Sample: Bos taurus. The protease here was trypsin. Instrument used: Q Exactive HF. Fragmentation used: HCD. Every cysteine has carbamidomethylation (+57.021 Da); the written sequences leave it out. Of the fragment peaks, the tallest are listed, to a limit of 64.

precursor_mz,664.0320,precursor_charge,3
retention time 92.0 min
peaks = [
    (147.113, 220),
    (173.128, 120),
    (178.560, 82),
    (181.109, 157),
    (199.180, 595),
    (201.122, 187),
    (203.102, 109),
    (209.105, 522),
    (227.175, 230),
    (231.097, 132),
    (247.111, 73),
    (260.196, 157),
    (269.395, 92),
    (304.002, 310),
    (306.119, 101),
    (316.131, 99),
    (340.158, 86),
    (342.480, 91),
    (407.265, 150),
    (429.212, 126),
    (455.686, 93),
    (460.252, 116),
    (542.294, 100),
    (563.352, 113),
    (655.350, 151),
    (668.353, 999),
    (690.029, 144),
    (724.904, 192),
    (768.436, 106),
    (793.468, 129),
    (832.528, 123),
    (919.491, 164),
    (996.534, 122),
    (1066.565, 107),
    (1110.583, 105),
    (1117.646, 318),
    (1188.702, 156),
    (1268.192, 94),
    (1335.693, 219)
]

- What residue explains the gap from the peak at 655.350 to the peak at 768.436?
  Gap: 113.086 | Match: leucine or isoleucine (L/I) | Residue mass: 113.084

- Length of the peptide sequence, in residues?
  Length: 17 residues.

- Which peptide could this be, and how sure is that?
  - LIEWLPQNDLLGHSNIK (confidence 0.99)

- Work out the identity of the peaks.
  {"147.113": "y1", "199.180": "a2", "227.175": "b2", "260.196": "y2", "340.158": "int(PQN)", "429.212": "int(IEW)", "542.294": "b4", "655.350": "y6", "668.353": "y12^2", "724.904": "y13^2", "768.436": "y7", "996.534": "y9", "1110.583": "y10", "1335.693": "y12"}
Likely co-fragmented peptide: HADGIAVVGVFLK, charge 2, m/z 663.38; its peaks: b2 209.105, y3 407.265, y5 563.352, y8 832.528, b10 919.491, b11 1066.565, y12 1188.702